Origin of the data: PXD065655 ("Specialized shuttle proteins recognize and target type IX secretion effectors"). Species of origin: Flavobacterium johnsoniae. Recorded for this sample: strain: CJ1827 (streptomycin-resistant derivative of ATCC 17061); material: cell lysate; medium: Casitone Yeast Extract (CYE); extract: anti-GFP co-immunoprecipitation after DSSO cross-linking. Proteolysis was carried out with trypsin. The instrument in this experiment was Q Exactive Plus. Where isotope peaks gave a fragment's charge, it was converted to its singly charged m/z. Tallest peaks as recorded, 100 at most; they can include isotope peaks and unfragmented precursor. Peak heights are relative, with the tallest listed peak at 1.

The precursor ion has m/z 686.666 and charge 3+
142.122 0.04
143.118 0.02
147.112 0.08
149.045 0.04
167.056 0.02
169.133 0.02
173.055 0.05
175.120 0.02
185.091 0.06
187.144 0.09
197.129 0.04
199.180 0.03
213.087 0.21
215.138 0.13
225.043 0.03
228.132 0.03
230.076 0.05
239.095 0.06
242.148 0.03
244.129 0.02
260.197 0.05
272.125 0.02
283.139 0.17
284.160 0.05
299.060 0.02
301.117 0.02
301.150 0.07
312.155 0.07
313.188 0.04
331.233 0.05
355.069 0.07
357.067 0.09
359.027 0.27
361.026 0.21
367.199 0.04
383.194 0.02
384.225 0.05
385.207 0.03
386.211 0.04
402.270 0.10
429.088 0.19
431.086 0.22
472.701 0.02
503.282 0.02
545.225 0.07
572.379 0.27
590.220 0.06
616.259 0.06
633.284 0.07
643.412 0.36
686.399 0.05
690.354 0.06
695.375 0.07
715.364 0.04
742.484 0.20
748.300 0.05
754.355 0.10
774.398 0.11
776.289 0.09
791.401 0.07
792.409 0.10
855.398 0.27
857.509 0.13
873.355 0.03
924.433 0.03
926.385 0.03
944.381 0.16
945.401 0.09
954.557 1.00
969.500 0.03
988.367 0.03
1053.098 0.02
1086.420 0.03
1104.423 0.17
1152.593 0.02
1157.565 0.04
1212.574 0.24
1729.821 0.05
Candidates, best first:
1) GDGVADKDDAC[Carbamidomethyl]PDVAGLAALK (confidence 99%)
PTMs: carbamidomethylation on C11; Calculated mass: 2056.9735 Da
Peaks accounted for:
y1	147.112
y2	260.197
y3	331.233
y4	402.270
y6	572.379
y7	643.412
y8	742.484
y9	857.509
y10	954.557
b2	173.055
b3	230.076
b9	873.355
b10^2	472.701
b11	1104.423
b10-H2O	926.385
b11-H2O	1086.420
internal-GVA	228.132
internal-AGL	242.148
internal-DGV	272.125
internal-PDV	312.155
internal-AGLA	313.188
internal-PDVA	383.194